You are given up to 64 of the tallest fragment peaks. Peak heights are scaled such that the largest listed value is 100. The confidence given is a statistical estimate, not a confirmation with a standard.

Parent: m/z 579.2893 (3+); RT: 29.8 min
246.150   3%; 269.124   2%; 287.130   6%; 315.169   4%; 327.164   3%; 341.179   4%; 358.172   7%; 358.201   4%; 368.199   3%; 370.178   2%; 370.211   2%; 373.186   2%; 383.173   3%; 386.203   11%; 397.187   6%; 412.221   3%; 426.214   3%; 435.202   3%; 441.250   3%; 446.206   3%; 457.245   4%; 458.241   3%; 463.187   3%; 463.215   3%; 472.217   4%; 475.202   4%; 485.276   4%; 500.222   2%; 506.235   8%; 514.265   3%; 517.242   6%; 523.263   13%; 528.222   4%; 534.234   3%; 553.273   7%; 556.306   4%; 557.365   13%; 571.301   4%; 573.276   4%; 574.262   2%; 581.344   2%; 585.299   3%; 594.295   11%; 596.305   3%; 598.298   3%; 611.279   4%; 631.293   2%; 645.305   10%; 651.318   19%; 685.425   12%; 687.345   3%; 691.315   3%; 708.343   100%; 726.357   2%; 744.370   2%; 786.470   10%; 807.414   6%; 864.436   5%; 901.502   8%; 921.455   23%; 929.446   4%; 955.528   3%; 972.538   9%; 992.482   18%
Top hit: GAMVSGAAVAGGVGGANYAR (prob. 99%)
Precursor error: -0.6 ppm
Matched intensity: 53%
Bond coverage: 11 of 19
Organism: Caulobacter vibrioides
Precursor neutral mass: 1734.846 Da
Fragment assignments:
  446.21 b5+
  506.24 y4-NH3+
  523.26 y4+
  573.28 prec-H2O+++
  574.26 b7+
  594.30 y5+
  645.31 b8+
  651.32 y6+
  691.32 y7-NH3+
  708.34 y7+
  726.36 b9-H2O+
  744.37 b9+
  807.41 y8+
  864.44 y9+
  921.46 y10+
  929.45 b12+
  992.48 y11+
Likely co-fragmented peptide: ALADTGAPVTLK [z=2] - y5+ 557.37, y7+ 685.43, y8+ 786.47, y9+ 901.50, y10+ 972.54

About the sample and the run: The sample derives from Caulobacter vibrioides NA1000. Sample conditions: strain: NA1000; material: whole cells. The proteins were cleaved with trypsin. Recorded on timsTOF Pro.